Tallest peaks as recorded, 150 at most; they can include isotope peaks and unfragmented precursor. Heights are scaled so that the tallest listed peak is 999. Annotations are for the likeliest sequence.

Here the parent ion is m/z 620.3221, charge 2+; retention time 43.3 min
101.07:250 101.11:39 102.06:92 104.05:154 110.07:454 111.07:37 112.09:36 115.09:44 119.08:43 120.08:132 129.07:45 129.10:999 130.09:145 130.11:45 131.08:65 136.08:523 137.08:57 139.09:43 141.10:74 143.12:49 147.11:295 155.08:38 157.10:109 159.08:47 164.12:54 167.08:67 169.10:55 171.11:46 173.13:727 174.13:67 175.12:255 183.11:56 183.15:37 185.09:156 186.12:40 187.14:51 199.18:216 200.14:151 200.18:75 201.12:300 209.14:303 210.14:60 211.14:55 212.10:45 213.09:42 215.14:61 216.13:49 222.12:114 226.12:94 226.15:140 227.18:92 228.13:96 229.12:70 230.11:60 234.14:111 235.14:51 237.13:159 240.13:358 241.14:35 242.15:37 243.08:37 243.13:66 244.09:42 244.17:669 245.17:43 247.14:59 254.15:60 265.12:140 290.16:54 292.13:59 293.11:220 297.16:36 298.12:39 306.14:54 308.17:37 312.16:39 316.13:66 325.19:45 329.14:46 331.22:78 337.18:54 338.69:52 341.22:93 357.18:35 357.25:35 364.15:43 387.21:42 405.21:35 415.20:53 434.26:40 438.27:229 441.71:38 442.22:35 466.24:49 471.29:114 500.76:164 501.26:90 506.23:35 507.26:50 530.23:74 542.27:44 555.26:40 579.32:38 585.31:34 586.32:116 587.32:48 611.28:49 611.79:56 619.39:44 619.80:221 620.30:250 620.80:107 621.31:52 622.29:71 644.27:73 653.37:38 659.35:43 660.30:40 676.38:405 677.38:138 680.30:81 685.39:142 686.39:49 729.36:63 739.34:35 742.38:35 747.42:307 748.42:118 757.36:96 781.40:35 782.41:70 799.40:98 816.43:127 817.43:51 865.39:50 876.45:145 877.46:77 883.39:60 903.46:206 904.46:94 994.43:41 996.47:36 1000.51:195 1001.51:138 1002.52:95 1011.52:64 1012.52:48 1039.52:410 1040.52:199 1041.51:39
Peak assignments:
175.12  y1
466.24  y3
579.32  y4
676.38  y5
338.69  y5^2
747.42  y6
876.45  y7
1039.52  y8
201.12  b2
659.35  y5-17
183.11  b2-18
173.13  a2
364.15  YEA internal
405.21  LYQ internal
101.07  Q immonium
102.06  E immonium
112.09  R-17 immonium
136.08  Y immonium
137.08  Y immonium isotope
174.13  a2 isotope
677.38  y5 isotope
748.42  y6 isotope
877.46  y7 isotope
1040.52  y8 isotope
Candidate: TVYEAPLYQR
How sure: firm
Molecular formula: C57H86N14O17; Calculated monoisotopic mass: 1238.6295 Da; Precursor error: +0.1 ppm; Matched intensity: 27%; Cleavages seen: 7 of 9; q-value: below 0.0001; Precursor neutral mass: 1238.630 Da; Order taken from the database: T1-V2, Y8-Q9

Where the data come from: The sample was taken from Drosophila melanogaster. Proteins were subjected to digestion with trypsin. The measurements used Q Exactive as the mass spectrometer and HCD for fragmentation.